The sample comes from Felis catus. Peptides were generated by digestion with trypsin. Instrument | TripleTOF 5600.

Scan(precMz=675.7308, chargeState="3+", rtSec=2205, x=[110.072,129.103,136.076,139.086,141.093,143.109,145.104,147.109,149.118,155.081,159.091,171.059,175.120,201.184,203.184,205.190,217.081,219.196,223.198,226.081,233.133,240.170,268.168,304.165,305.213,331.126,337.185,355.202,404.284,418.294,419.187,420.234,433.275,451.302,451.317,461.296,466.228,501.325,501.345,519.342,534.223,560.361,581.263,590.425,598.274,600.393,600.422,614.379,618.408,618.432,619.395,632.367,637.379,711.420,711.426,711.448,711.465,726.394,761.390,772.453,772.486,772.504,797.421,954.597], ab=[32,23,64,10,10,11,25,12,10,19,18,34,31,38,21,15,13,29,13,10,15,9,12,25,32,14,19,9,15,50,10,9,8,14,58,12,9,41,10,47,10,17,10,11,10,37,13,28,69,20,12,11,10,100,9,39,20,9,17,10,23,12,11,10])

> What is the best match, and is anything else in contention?
[+304.2054]-LTVPGLSENVPYK[+304.2054]
Posterior probability: 99%
Also possible: none found

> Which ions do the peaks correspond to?
136.076 -> imm Y, 305.213 -> whole tag, 331.126 -> internal SEN, 418.294 -> b1, 451.317 -> y1, 501.325 -> b2-18, 519.342 -> b2, 600.393 -> b3-18, 614.379 -> y2, 618.408 -> b3, 711.426 -> y3, 772.486 -> b5, 954.597 -> b7-18

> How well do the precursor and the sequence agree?
-3.0 ppm, based on a calculated m/z of 675.7329.